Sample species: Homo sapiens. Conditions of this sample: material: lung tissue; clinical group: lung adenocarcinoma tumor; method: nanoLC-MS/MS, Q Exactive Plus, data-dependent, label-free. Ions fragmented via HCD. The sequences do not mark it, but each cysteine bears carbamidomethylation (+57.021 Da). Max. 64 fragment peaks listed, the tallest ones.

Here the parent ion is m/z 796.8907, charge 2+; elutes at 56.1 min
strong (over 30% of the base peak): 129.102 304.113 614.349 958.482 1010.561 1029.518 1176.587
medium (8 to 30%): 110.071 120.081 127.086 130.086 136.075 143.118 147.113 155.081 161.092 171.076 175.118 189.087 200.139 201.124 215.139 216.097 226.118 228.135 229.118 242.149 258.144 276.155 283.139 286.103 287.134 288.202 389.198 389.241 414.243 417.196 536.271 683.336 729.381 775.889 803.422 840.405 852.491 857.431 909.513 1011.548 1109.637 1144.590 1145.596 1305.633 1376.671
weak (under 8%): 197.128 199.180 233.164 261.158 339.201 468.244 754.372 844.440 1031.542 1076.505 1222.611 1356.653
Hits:
- TSDLFATQDPQIEK - high, 99%
Calculated monoisotopic mass: 1591.7730 Da; From protein: Estradiol 17-beta-dehydrogenase 11 (HSD17B11, Q8NBQ5); Protein's organism: Homo sapiens; Neutral mass: 1591.767 Da
Annotated peaks:
147.113 y1
276.155 y2
389.241 y3
614.349 y5
729.381 y6
857.431 y7
958.482 y8
1029.518 y9
1176.587 y10
189.087 b2
304.113 b3
417.196 b4
129.102 y1-H2O
130.086 y1-NH3
258.144 y2-H2O
840.405 y7-NH3
171.076 b2-H2O
286.103 b3-H2O
161.092 a2
201.124 DL-CO internal
226.118 PQ internal
229.118 DL internal
233.164 LF-CO internal
242.149 QI internal
261.158 LF internal
339.201 PQI internal
468.244 PQIE internal
120.081 imm. F